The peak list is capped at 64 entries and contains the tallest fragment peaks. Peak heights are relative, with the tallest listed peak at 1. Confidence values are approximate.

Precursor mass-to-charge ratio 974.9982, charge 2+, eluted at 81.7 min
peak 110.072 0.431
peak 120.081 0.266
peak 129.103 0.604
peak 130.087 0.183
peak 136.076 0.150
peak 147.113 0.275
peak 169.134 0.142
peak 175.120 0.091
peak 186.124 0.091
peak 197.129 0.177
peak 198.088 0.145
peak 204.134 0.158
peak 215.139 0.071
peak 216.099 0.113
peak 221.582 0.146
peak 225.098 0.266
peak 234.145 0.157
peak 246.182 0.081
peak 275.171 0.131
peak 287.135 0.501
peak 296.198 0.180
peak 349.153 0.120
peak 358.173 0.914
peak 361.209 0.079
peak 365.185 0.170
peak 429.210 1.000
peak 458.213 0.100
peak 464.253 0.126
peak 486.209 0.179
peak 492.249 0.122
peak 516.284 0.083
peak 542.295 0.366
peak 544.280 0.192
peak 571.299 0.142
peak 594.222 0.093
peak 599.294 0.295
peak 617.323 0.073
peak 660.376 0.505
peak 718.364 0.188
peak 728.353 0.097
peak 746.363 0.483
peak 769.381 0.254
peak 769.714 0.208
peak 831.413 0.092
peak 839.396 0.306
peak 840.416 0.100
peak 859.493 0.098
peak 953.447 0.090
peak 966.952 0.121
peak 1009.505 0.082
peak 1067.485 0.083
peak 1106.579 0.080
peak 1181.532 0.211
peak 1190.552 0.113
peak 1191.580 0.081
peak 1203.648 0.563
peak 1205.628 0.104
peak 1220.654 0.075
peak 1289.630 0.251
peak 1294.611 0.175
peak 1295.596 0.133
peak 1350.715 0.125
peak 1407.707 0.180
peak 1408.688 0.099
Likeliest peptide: (carb)-TAAAAIILNNNPSYMDVK
Match confidence: confident
Mods: carbamylation on the N-terminus
Precursor error: +4.8 ppm
Protein's organism: Homo sapiens
Precursor neutral mass: 1947.982 Da
Peak identities: y1-H2O at 129.103 | y1-NH3 at 130.087 | imm(Y) at 136.076 | y1 at 147.113 | b2-H2O at 198.088 | b2 at 216.099 | y2 at 246.182 | b3 at 287.135 | b4 at 358.173 | y3 at 361.209 | b5 at 429.210 | y4 at 492.249 | b6 at 542.295 | int(PSYMD) at 594.222 | y7 at 839.396 | y8 at 953.447 | y9 at 1067.485 | y10 at 1181.532 | y11 at 1294.611 | y12 at 1407.707
Looks chimeric with: HSGGFIFPPSYVPVVMSK (2+), giving b2 at 225.098 | y2 at 234.145 | y3 at 365.185 | y4 at 464.253 | b5 at 486.209 | b6 at 599.294 | y6 at 660.376 | b7 at 746.363 | y11 at 1203.648 | b12 at 1289.630 | y12 at 1350.715

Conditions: organism=Homo sapiens. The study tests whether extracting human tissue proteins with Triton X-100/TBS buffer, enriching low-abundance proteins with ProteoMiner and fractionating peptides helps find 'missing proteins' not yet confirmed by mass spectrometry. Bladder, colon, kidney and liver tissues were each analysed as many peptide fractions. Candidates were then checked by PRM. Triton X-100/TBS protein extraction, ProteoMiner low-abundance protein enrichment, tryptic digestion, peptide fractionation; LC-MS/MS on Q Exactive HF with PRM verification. Recorded for this sample: material: liver tissue; method: LC-MS/MS, Q Exactive HF. Enzyme: trypsin. Frag. method: HCD.